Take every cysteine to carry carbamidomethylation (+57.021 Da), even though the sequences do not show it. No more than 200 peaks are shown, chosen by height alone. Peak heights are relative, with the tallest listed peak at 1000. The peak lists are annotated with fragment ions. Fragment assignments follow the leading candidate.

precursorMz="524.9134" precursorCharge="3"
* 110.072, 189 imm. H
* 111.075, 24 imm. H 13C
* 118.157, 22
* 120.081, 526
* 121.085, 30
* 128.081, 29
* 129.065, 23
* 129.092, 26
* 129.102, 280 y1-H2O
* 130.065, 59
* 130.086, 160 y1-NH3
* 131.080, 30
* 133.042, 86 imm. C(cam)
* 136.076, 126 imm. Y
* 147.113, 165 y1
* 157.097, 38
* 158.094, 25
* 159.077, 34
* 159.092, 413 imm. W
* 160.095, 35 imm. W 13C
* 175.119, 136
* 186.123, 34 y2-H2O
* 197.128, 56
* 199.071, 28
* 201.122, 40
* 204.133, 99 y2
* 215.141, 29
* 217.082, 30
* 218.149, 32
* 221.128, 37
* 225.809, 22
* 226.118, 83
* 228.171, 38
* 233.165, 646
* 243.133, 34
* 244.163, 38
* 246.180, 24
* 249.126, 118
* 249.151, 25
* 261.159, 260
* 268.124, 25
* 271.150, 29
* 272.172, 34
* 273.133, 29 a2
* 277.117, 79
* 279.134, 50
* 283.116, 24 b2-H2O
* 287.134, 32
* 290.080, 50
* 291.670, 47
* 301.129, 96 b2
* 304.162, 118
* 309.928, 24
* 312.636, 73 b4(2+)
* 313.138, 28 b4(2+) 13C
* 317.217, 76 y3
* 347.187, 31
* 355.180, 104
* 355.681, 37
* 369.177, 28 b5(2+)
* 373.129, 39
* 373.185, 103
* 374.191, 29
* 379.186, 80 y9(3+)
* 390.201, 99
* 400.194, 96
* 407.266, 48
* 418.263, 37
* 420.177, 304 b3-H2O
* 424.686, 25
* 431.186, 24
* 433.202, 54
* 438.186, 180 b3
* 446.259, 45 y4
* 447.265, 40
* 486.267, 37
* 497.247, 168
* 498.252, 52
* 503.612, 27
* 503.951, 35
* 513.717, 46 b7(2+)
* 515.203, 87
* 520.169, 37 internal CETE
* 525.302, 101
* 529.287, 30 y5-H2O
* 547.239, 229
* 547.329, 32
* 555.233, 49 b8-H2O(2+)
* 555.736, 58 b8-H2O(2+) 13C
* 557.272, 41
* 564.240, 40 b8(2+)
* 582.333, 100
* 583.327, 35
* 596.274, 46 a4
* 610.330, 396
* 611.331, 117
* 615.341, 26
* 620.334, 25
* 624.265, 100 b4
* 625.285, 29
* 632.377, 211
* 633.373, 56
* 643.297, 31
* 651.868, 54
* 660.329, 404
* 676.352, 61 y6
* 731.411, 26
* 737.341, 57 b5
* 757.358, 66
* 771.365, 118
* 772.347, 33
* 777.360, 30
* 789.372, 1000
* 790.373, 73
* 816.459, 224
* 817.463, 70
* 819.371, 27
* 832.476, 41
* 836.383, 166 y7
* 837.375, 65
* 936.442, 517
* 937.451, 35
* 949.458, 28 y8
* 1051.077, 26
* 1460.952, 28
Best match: HYHWICETELGK - 99%
Modified residues: only the fixed ones
Formula: C71H101N19O20S
Mass error: -0.5 ppm
Matched intensity: 28%
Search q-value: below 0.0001
Residues the ladder does not order: H1-Y2
Further peaks fit a co-eluting peptide: IFEINEER/2 at m/z 525.27, with y1 175.119, b2 261.159, y2 304.162, b3 390.201, y3 433.202, y5 660.329, y6 789.372, y7 936.442

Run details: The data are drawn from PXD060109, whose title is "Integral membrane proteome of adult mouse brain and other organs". Sample source (organism): Mus musculus. Recorded for this sample: genotype: wild type; material: lung; extract: integral membrane fraction (carbonate-extracted); time: adult. Proteins were subjected to digestion with trypsin.